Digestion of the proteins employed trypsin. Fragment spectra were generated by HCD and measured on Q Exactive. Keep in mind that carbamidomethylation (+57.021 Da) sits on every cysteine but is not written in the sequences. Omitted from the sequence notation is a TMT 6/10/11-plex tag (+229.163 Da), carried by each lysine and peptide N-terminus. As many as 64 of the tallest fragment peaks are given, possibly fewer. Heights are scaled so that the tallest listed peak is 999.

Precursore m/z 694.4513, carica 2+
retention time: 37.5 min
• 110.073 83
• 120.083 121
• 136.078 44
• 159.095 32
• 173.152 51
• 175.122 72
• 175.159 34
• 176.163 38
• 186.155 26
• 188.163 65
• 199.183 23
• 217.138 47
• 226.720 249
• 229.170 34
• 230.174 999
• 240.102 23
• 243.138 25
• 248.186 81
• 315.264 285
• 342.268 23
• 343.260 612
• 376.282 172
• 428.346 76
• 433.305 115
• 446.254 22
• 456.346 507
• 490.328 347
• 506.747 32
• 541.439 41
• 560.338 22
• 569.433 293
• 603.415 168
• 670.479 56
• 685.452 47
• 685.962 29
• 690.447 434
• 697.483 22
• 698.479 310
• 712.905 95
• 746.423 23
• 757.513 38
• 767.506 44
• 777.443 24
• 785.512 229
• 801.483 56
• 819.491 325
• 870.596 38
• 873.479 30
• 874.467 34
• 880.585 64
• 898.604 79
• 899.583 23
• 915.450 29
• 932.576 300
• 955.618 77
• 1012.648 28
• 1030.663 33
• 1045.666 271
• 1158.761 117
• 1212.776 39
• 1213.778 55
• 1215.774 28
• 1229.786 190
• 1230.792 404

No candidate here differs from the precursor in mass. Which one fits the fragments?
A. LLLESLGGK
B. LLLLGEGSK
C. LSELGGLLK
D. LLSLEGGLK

A = LLLESLGGK. The number of matched b and y ions is 16 for A, 8 for B, 4 for C and 8 for D.

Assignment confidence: 90%
Fragment matches: 376.282 [y1], 433.305 [y2], 490.328 [y3], 603.415 [y4], 690.447 [y5], 819.491 [y6], 932.576 [y7], 1045.666 [y8], 343.260 [b1], 456.346 [b2], 569.433 [b3], 698.479 [b4], 785.512 [b5], 898.604 [b6], 955.618 [b7], 1012.648 [b8], 801.483 [y6-H2O], 767.506 [b5-H2O], 880.585 [b6-H2O], 315.264 [a1], 541.439 [a3], 670.479 [a4], 757.513 [a5], 870.596 [a6], 685.452 [p-H2O^2], 243.138 [internal LE], 230.174 [intact tag], 685.962 [p-H2O^2 isotope]